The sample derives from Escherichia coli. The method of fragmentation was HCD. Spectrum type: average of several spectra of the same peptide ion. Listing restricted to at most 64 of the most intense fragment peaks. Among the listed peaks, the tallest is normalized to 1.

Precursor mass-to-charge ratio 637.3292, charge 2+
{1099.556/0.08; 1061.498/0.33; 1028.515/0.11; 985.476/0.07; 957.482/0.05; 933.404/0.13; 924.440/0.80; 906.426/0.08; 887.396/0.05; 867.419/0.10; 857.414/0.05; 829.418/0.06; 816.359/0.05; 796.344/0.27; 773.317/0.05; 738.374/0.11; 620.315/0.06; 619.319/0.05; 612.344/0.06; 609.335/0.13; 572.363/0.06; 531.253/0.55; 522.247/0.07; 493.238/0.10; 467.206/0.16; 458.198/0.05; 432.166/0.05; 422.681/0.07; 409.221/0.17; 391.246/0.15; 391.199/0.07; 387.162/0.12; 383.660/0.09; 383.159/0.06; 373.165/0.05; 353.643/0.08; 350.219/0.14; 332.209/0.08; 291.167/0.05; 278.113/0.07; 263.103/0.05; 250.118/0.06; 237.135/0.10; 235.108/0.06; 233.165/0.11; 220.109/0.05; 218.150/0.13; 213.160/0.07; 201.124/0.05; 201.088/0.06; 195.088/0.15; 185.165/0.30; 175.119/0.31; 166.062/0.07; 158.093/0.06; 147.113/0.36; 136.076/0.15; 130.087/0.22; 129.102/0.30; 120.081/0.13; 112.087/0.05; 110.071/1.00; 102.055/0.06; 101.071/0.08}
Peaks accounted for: 147.113 -> y1, 218.150 -> y2, 738.374 -> y7, 867.419 -> y8, 924.440 -> y9, 1061.498 -> y10, 531.253 -> y10^2, 213.160 -> b2, 350.219 -> b3, 857.414 -> b8, 985.476 -> b9, 493.238 -> b9^2, 129.102 -> y1-18, 130.087 -> y1-17, 201.124 -> y2-17, 906.426 -> y9-18, 522.247 -> y10-18^2, 332.209 -> b3-18, 185.165 -> a2, 829.418 -> a8, 957.482 -> a9, 195.088 -> HG internal, 237.135 -> VH internal, 101.071 -> Imm-Q, 102.055 -> Imm-E, 110.071 -> Imm-H
Putative IDs:
1. LVHGEEGLQAAK with a sodium ion in place of a proton (+21.982 Da) (unlocalised) 99%